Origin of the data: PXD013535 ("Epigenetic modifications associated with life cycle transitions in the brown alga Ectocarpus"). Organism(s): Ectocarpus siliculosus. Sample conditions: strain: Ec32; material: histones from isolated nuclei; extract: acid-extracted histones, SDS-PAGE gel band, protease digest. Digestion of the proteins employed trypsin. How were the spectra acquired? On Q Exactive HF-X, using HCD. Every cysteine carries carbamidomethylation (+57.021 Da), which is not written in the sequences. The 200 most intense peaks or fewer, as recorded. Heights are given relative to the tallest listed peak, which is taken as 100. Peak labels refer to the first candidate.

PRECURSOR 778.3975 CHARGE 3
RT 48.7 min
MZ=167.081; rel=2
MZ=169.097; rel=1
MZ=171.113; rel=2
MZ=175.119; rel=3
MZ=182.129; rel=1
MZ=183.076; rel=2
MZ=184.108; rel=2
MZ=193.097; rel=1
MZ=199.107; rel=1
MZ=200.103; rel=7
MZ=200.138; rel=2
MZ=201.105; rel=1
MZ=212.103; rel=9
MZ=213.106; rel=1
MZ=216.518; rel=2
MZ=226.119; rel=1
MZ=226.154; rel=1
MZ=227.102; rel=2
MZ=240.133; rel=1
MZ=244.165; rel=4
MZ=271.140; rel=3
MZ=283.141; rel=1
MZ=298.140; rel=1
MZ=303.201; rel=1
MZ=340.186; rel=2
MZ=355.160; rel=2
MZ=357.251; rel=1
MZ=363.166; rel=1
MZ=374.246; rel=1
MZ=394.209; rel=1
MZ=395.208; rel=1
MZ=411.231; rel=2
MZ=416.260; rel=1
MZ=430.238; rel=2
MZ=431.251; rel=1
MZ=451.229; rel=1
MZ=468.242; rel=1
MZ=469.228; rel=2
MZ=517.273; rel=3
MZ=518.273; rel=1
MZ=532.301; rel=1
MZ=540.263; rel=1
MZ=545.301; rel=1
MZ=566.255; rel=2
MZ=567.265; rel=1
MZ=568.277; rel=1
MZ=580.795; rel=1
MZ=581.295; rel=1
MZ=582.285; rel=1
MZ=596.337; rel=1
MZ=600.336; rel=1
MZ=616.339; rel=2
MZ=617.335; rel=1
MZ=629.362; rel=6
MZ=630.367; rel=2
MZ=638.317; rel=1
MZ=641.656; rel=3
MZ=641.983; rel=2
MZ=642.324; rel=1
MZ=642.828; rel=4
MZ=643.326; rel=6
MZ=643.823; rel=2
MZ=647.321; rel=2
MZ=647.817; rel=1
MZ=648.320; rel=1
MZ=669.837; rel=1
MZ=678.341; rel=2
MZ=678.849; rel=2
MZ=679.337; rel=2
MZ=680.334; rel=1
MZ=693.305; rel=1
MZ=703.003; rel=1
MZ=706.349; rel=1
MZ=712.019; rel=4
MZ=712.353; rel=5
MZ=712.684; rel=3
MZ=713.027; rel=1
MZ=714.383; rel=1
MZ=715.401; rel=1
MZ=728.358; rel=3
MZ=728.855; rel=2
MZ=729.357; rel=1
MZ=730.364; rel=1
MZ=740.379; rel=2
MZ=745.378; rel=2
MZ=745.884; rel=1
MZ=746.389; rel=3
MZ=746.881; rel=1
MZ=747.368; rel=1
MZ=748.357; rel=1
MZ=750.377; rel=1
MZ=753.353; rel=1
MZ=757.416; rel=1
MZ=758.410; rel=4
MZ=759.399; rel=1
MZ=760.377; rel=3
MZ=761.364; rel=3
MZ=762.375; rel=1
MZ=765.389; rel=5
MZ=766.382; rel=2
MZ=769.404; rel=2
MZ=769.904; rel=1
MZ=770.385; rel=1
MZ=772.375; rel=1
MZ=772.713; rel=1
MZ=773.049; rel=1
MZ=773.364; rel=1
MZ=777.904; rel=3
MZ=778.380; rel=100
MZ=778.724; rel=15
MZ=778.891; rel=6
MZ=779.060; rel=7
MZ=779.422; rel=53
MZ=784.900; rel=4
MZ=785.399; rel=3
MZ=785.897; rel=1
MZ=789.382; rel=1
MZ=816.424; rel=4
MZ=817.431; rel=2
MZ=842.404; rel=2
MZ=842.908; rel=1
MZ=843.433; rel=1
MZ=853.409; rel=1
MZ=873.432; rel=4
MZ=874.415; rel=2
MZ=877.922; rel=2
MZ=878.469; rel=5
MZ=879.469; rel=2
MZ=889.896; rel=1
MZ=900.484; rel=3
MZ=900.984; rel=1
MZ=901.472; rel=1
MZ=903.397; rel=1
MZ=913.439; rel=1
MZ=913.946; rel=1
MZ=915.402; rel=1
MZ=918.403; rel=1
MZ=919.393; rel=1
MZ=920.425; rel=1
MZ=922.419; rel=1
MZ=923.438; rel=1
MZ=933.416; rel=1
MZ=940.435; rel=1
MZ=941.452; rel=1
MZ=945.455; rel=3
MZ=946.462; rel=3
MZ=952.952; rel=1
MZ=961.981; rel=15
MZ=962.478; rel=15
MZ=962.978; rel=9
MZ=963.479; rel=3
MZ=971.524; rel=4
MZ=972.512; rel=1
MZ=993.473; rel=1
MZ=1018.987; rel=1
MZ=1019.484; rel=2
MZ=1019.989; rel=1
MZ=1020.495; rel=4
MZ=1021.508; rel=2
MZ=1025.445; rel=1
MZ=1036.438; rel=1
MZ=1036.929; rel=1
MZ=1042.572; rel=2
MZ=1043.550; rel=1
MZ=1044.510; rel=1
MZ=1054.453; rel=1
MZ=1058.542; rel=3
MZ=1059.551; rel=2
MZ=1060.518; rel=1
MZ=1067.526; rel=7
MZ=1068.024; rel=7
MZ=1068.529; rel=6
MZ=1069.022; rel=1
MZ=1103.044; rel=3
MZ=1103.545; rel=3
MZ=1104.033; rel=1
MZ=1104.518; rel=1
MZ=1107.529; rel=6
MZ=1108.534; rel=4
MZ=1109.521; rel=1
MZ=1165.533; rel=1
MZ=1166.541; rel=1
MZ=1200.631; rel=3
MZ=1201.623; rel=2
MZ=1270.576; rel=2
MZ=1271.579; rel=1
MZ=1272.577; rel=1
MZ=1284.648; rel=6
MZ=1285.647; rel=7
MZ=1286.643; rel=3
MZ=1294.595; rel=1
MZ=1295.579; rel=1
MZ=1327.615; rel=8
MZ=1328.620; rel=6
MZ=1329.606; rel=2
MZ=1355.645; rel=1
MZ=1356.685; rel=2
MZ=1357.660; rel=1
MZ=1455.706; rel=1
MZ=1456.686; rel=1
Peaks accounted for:
303.201  y3
374.246  y4
532.301  y6
629.362  y7
758.410  y8
873.432  y9
1020.495  y10
1107.529  y11
1270.576  y12
1327.615  y13
1455.706  y14
728.358  y14++
784.900  y15++
842.404  y16++
877.922  y17++
913.439  y18++
961.981  y19++
1018.987  y20++
1067.526  y21++
712.019  y21+++
1103.044  y22++
200.138  b2
411.231  b4
765.389  b8
878.469  b9
1044.510  b21++
740.379  y8-H2O
952.952  y19-H2O++
182.129  b2-H2O
394.209  b4-NH3
747.368  b8-H2O
748.357  b8-NH3
772.713  precursor-NH3+++
240.133  int PAA
283.141  int APN
355.160  int PAAD
451.229  int PNPAA
468.242  int PAADI
566.255  int PNPAAD
596.337  int PAADIK
630.367  y7 isotope
712.353  y21+++ isotope
712.684  y21+++ 2nd isotope
728.855  y14++ isotope
729.357  y14++ 2nd isotope
773.049  precursor-NH3+++ isotope
785.399  y15++ isotope
785.897  y15++ 2nd isotope
842.908  y16++ isotope
879.469  b9 isotope
913.946  y18++ isotope
962.478  y19++ isotope
962.978  y19++ 2nd isotope
963.479  y19++ 3rd isotope
1019.484  y20++ isotope
1019.989  y20++ 2nd isotope
1021.508  y10 isotope
1068.024  y21++ isotope
1068.529  y21++ 2nd isotope
1069.022  y21++ 3rd isotope
1103.545  y22++ isotope
1108.534  y11 isotope
1271.579  y12 isotope
1272.577  y12 2nd isotope
1328.620  y13 isotope
Candidates:
1. KAPNPAADIKGYSFDEPTGAGVK (confidence 99%)
Formula: C104H161N27O34; Calculated mass: 2332.1699 Da; Mass error: +0.3 ppm; Share of listed intensity explained: 33%; Bond coverage: 20 of 22; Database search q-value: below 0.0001; Protein match: Plant heme peroxidase family profile domain-containing protein (Esi_0064_0006, D8LR83); Protein positions: 219-241; Order taken from the database: T18-G19, V22-K23